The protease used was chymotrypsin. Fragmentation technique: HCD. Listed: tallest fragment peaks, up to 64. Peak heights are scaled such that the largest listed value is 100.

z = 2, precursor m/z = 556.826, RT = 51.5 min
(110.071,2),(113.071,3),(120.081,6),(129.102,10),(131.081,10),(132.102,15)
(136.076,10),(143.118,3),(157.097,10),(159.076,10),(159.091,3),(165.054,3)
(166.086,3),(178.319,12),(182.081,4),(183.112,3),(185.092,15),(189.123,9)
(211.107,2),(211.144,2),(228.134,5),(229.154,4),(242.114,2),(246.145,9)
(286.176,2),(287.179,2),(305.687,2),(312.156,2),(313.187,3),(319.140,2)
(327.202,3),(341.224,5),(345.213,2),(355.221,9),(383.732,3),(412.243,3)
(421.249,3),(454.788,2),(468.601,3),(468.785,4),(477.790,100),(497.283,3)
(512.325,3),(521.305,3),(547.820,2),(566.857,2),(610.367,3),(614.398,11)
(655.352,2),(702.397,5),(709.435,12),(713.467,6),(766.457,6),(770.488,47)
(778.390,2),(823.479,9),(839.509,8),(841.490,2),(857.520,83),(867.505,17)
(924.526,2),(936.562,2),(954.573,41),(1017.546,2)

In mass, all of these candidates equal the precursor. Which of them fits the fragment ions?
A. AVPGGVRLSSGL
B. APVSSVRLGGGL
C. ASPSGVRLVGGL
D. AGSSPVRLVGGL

Candidate C. b and y ions matched to peaks: 4 for A, 6 for B, 15 for C and 10 for D.

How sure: confident
Ions assigned: 129.102 [GV-CO internal], 131.081 [a2], 132.102 [y1], 157.097 [GV internal], 159.076 [b2], 185.092 [SP internal], 189.123 [y2], 228.134 [a3], 242.114 [PSG internal], 246.145 [y3], 327.202 [y4-H2O], 345.213 [y4], 468.785 [y10-H2O²⁺], 477.790 [y10²⁺], 497.283 [PSGVR internal], 521.305 [y11²⁺], 547.820 [p-H2O²⁺], 610.367 [PSGVRL internal], 614.398 [y6], 655.352 [b7], 713.467 [y7], 770.488 [y8], 839.509 [y9-H2O], 857.520 [y9], 867.505 [b9], 924.526 [b10], 936.562 [y10-H2O], 954.573 [y10]